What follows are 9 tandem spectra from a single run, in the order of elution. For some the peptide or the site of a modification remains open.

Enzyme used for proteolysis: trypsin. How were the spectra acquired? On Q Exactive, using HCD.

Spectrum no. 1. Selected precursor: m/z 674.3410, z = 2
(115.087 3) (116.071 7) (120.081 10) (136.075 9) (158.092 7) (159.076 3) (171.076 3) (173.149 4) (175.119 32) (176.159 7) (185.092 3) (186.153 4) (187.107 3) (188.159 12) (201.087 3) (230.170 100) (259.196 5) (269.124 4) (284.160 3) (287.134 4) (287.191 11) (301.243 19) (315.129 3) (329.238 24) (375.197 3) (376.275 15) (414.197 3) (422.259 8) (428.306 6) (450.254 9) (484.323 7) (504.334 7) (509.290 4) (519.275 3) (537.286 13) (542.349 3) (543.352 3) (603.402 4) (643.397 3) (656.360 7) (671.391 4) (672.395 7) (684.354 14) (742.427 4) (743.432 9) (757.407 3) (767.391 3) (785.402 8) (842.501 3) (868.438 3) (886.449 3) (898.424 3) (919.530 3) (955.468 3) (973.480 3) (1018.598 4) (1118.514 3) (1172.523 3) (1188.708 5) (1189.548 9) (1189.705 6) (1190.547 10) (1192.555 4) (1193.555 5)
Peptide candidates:
#1 [TMT6plex]-GYSFTTSAER | firm
Fragment ions: 120.081 -> F immonium, 136.075 -> Y immonium, 158.092 -> y1-NH3, 175.119 -> y1, 230.170 -> whole tag, 259.196 -> a1, 287.134 -> y2-NH3, 287.191 -> b1, 375.197 -> y3, 422.259 -> a2, 450.254 -> b2, 509.290 -> a3, 519.275 -> b3-H2O, 537.286 -> b3, 656.360 -> a4, 684.354 -> b4, 757.407 -> a5, 767.391 -> b5-H2O, 785.402 -> b5, 868.438 -> b6-H2O, 886.449 -> b6, 898.424 -> y8, 955.468 -> b7-H2O, 973.480 -> b7

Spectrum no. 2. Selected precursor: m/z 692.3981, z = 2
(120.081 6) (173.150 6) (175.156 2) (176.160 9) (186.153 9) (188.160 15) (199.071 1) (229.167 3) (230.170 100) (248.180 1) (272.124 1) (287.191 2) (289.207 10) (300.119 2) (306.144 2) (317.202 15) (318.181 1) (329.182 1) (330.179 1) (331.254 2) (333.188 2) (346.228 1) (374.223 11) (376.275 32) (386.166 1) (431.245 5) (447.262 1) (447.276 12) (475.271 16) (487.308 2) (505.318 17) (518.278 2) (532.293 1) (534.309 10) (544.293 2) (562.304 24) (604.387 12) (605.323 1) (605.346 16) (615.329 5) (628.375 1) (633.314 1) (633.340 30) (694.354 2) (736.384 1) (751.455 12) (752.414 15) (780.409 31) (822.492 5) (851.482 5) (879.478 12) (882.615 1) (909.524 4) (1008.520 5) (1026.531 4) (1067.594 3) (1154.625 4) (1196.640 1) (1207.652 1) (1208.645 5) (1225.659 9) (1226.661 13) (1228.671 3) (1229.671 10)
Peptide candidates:
#1 [TMT6plex]-SGTSAFVEK[TMT6plex] | firm
Fragment ions: 120.081 -> F immonium, 230.170 -> whole tag, 289.207 -> a1, 306.144 -> internal SAF, 317.202 -> b1, 318.181 -> internal AFV, 346.228 -> a2, 374.223 -> b2, 376.275 -> y1, 447.276 -> a3, 475.271 -> b3, 487.308 -> y2-H2O, 505.318 -> y2, 534.309 -> a4, 544.293 -> b4-H2O, 562.304 -> b4, 604.387 -> y3, 605.346 -> a5, 615.329 -> b5-H2O, 633.340 -> b5, 751.455 -> y4, 752.414 -> a6, 780.409 -> b6, 822.492 -> y5, 851.482 -> a7, 879.478 -> b7, 909.524 -> y6, 1008.520 -> b8, 1067.594 -> y8

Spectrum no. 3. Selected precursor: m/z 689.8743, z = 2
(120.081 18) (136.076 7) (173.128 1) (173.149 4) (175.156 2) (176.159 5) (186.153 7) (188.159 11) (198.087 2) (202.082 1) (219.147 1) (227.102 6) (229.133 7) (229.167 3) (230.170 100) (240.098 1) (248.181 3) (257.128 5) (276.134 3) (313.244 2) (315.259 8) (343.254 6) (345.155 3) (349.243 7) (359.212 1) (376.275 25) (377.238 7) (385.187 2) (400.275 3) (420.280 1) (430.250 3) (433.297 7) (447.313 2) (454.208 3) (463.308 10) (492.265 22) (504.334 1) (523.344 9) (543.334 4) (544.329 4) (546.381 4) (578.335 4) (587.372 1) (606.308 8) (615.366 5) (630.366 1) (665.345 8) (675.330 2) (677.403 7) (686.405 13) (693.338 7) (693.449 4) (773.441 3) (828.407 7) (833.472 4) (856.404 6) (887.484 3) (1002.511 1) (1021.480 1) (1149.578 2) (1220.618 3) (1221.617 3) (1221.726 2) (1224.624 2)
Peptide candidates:
#1 [TMT6plex]-FDNSYFK[TMT6plex] | firm
Fragment ions: 120.081 -> F immonium, 136.076 -> Y immonium, 230.170 -> whole tag, 349.243 -> a1, 376.275 -> y1, 377.238 -> b1, 492.265 -> b2, 523.344 -> y2, 606.308 -> b3, 665.345 -> a4, 675.330 -> b4-H2O, 686.405 -> y3, 693.338 -> b4, 773.441 -> y4, 828.407 -> a5, 856.404 -> b5, 887.484 -> y5, 1002.511 -> y6

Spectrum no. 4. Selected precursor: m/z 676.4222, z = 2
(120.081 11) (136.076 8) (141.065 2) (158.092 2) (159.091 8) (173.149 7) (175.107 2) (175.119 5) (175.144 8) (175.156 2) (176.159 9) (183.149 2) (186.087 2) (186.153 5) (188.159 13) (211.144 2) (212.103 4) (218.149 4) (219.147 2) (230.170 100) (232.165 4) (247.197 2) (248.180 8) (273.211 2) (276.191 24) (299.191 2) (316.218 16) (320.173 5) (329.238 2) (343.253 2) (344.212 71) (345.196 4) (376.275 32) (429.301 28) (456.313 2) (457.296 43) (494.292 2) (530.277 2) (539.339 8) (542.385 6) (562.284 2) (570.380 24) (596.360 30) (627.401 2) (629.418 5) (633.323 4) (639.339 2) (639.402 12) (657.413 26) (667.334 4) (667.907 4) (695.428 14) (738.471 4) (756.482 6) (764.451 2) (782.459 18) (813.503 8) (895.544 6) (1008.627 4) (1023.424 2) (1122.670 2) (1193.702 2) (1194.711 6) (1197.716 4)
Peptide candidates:
#1 [TMT6plex]-NLLSVGYK[TMT6plex] | firm
Fragment ions: 136.076 -> Y immonium, 230.170 -> whole tag, 316.218 -> a1, 344.212 -> b1, 376.275 -> y1, 429.301 -> a2, 457.296 -> b2, 539.339 -> y2, 542.385 -> a3, 570.380 -> b3, 596.360 -> y3, 629.418 -> a4, 639.402 -> b4-H2O, 657.413 -> b4, 667.907 -> prec-NH3^2, 695.428 -> y4, 738.471 -> b5-H2O, 756.482 -> b5, 764.451 -> y5-H2O, 782.459 -> y5, 813.503 -> b6, 895.544 -> y6, 1008.627 -> y7

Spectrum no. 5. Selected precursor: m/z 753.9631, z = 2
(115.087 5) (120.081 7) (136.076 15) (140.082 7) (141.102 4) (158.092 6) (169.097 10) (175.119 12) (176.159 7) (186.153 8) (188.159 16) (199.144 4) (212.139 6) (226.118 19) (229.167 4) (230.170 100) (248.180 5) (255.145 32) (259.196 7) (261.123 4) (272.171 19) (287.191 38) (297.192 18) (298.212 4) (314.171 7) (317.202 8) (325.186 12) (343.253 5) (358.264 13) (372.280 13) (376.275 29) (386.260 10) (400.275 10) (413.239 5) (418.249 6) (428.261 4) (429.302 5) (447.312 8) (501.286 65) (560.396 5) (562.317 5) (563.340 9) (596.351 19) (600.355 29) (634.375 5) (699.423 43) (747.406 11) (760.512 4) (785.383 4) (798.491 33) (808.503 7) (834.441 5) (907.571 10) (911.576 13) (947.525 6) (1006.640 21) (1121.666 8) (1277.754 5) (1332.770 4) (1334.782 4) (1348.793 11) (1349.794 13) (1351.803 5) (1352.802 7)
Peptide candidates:
#1 [TMT6plex]-STLTDSLLAK[TMT6plex] | good
Fragment ions: 230.170 -> whole tag, 317.202 -> b1, 358.264 -> y1-H2O, 376.275 -> y1, 418.249 -> b2, 429.302 -> y2-H2O, 447.312 -> y2, 560.396 -> y3, 747.406 -> b5, 760.512 -> y5, 834.441 -> b6, 947.525 -> b7

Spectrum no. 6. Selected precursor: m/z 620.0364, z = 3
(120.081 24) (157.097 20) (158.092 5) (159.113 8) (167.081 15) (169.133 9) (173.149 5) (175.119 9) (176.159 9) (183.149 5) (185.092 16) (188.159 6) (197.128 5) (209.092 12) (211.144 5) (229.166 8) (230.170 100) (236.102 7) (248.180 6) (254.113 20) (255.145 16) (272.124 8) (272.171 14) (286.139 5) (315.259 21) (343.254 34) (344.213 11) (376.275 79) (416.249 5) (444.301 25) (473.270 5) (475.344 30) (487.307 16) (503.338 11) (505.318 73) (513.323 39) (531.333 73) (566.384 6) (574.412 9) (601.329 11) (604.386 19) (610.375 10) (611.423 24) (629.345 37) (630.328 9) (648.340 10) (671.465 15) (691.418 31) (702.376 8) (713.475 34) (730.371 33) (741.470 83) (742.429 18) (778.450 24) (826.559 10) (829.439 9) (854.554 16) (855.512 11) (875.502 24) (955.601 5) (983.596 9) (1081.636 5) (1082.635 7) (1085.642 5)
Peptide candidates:
#1 [TMT6plex]-ITSPLLEPSSVEK[TMT6plex] | firm
Fragment ions: 157.097 -> internal SP-CO, 167.081 -> internal SP-H2O, 183.149 -> internal PL-CO, 185.092 -> internal SP, 211.144 -> internal PL, 230.170 -> whole tag, 254.113 -> internal PSS-H2O, 272.124 -> internal PSS, 286.139 -> internal TSP, 315.259 -> a1, 343.254 -> b1, 376.275 -> y1, 444.301 -> b2, 487.307 -> y2-H2O, 503.338 -> a3, 505.318 -> y2, 513.323 -> b3-H2O, 531.333 -> b3, 604.386 -> y3, 610.375 -> b4-H2O, 691.418 -> y4, 713.475 -> a5, 741.470 -> b5, 778.450 -> y5, 826.559 -> a6, 854.554 -> b6, 875.502 -> y6, 955.601 -> a7, 983.596 -> b7

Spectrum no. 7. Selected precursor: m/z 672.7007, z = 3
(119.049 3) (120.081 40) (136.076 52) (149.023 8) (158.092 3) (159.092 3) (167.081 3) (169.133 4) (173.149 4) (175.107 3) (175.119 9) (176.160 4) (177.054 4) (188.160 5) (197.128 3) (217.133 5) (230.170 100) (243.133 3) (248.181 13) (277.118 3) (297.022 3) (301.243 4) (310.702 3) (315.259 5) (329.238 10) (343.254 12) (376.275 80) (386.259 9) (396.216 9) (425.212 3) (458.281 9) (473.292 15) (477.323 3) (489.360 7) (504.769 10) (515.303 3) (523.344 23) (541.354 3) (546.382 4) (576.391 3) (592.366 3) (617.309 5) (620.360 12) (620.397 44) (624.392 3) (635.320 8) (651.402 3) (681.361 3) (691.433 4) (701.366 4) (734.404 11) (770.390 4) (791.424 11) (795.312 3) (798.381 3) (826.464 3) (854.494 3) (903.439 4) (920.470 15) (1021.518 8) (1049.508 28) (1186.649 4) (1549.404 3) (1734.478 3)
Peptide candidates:
#1 [TMT6plex]-VGSFNGEEIYAPFK[TMT6plex] | firm
Fragment ions: 120.081 -> F immonium, 136.076 -> Y immonium, 230.170 -> whole tag, 243.133 -> internal EI, 301.243 -> a1, 310.702 -> y3^2, 329.238 -> b1, 376.275 -> y1, 386.259 -> b2, 473.292 -> b3, 523.344 -> y2, 592.366 -> a4, 620.360 -> b4, 620.397 -> y3, 691.433 -> y4, 734.404 -> b5, 791.424 -> b6, 854.494 -> y5, 903.439 -> b7-NH3, 920.470 -> b7, 1021.518 -> a8, 1049.508 -> b8

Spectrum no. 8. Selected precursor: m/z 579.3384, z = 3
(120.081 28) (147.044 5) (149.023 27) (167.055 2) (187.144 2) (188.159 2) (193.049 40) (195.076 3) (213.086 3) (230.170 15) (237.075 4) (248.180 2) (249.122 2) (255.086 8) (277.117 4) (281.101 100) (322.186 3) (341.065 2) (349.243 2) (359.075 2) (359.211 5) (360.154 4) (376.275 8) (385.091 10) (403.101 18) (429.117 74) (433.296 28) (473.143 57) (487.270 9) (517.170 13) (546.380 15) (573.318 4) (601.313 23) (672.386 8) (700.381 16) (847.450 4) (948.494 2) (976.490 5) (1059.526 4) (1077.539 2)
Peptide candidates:
#1 [TMT6plex]-EQNVFETLIGK[TMT6plex] | firm
Fragment ions: 120.081 -> F immonium, 230.170 -> whole tag, 359.211 -> b1, 376.275 -> y1, 433.296 -> y2, 487.270 -> b2, 546.380 -> y3, 573.318 -> a3, 601.313 -> b3, 672.386 -> a4, 700.381 -> b4, 847.450 -> b5, 948.494 -> a6, 976.490 -> b6, 1059.526 -> b7-H2O, 1077.539 -> b7

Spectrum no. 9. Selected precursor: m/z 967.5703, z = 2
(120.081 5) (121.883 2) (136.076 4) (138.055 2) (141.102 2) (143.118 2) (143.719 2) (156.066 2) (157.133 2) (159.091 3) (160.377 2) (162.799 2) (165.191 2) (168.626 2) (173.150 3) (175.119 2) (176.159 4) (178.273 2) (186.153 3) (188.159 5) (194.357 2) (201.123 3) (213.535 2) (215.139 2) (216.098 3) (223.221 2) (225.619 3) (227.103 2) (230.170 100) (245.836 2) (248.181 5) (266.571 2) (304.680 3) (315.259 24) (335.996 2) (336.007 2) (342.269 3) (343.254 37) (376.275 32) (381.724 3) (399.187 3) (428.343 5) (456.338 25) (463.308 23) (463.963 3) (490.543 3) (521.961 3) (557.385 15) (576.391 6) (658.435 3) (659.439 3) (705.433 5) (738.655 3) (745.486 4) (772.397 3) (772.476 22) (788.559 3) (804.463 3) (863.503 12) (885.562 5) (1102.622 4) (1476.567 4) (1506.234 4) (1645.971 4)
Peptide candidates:
#1 [TMT6plex]-ILTTNLWSAELSK[TMT6plex] | tentative
#2 [TMT6plex]-IITTNLWSAELSK[TMT6plex] | tentative
Fragment ions (best match): 159.091 -> W immonium, 201.123 -> internal LS, 215.139 -> internal LT, 216.098 -> internal TN, 230.170 -> whole tag, 315.259 -> a1, 343.254 -> b1, 376.275 -> y1, 428.343 -> a2, 456.338 -> b2, 463.308 -> y2, 557.385 -> b3, 576.391 -> y3, 658.435 -> b4, 705.433 -> y4, 772.476 -> b5, 863.503 -> y6, 885.562 -> b6